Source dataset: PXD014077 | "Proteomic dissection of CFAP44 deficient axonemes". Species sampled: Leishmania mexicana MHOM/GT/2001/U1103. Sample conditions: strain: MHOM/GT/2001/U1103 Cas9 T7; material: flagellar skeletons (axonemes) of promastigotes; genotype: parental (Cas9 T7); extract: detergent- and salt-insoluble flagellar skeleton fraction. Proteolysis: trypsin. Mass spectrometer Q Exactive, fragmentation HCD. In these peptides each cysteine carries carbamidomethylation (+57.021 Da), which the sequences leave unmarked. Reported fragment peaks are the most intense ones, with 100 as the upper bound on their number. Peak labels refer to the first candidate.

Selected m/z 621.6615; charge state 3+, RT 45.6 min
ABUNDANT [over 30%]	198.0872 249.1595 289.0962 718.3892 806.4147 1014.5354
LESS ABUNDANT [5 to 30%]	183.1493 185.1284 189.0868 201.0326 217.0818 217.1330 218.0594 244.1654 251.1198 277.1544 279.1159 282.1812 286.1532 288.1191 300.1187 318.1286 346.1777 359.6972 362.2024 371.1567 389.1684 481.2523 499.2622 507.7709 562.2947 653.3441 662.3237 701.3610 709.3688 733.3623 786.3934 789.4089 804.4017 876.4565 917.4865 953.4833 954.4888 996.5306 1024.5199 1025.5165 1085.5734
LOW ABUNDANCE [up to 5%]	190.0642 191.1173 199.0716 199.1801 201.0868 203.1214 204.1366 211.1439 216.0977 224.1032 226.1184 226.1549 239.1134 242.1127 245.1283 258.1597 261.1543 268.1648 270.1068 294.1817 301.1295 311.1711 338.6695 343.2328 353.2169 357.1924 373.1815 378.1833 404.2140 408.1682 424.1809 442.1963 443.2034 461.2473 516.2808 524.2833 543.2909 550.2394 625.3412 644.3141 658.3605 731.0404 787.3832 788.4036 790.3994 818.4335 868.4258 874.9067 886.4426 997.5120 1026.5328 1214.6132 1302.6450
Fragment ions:
- 261.1543: y2+ +NK
- 362.2024: y3+ +T
- 499.2622: y4+ +H
- 662.3237: y5+ +Y
- 733.3623: y6+ +A
- 804.4017: y7+ +A
- 917.4865: y8+ +I
- 1014.5354: y9+ +P
- 507.7709: y9++
- 1085.5734: y10+ +A
- 543.2909: y10++
- 1214.6132: y11+ +E
- 277.1544: b2+ +YL
- 481.2523: y4-H2O+
- 644.3141: y5-H2O+
- 786.3934: y7-H2O+
- 996.5306: y9-H2O+
- 997.5120: y9-NH3+
- 249.1595: a2+
- 270.1068: SEA-H2O internal
- 282.1812: API internal
- 288.1191: SEA internal
- 300.1187: TSE-H2O internal
- 318.1286: TSE internal
- 353.2169: APIA internal
- 389.1684: ATSE internal
- 443.2034: AAYH internal
- 516.2808: PIAAY internal
- 653.3441: PIAAYH internal
Proposed sequence: YLIATSEAPIAAYHTNK (prob. 0.99)
Calculated monoisotopic mass: 1861.9574 Da
Precursor error: +2.8 ppm
Backbone bonds with an ion: 11 of 16
Protein: serine--tRNA ligase (LMXM_11_0100, E9ANF6)
Protein positions: 260-276
Precursor neutral mass: 1861.963 Da
Likely co-fragmented peptide: GCAFPFTASQR, 2+, precursor 621.29. Ions: b2+ 218.0594, b3+ 289.0962, y4+ 461.2473, y5+ 562.2947, y7+ 806.4147, y8+ 953.4833, y9+ 1024.5199